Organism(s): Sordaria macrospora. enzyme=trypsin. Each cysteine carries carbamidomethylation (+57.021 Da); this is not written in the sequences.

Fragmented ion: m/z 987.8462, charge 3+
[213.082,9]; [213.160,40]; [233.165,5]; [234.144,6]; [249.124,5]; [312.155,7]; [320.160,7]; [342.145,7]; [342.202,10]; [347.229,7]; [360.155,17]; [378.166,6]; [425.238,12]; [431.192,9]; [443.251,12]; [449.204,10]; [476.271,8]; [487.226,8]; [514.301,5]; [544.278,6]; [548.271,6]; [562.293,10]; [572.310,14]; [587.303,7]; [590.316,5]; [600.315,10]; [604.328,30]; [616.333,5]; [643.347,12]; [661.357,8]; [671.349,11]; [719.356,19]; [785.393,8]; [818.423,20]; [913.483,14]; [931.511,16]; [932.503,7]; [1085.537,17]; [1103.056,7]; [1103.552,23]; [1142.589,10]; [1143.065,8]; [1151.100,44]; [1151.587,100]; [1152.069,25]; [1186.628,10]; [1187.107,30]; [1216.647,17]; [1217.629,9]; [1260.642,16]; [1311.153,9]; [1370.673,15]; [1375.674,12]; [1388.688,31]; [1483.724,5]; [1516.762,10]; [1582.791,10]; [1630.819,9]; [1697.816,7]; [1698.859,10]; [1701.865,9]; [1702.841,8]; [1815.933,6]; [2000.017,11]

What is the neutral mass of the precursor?
(m/z − 1.00728) × 3 = 2960.517 Da.

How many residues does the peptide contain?
Its length is 28 residues.

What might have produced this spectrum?
LVETFAPGFGQLANKGDLGDIVDQELSK, probability 99%

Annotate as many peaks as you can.
1151.100 y22 2+; 213.160 b2; 1388.688 y13; 604.328 y5; 1103.552 y10; 818.423 y7; 719.356 y6; 1216.647 y11; 1085.537 y10-H2O; 360.155 internal ETF-H2O; 931.511 y8; 1260.642 b12; 1370.673 y13-H2O; 913.483 y8-H2O; 572.310 b5-H2O; 443.251 b4; 643.347 b6-H2O; 425.238 b4-H2O; 2000.017 y19; 342.202 b3; 1516.762 y14; 449.204 internal ETFA; 600.315 y11-NH3 2+; 1142.589 y22-NH3 2+; 1701.865 y16; 1630.819 y15; 661.357 b6; 476.271 y4; 487.226 internal PGFGQ; 320.160 internal TFA; 347.229 y3; 587.303 y5-NH3; 234.144 y2; 378.166 internal ETF; 249.124 internal TF; 590.316 b5

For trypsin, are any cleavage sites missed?
The sequence shows 1: after K15.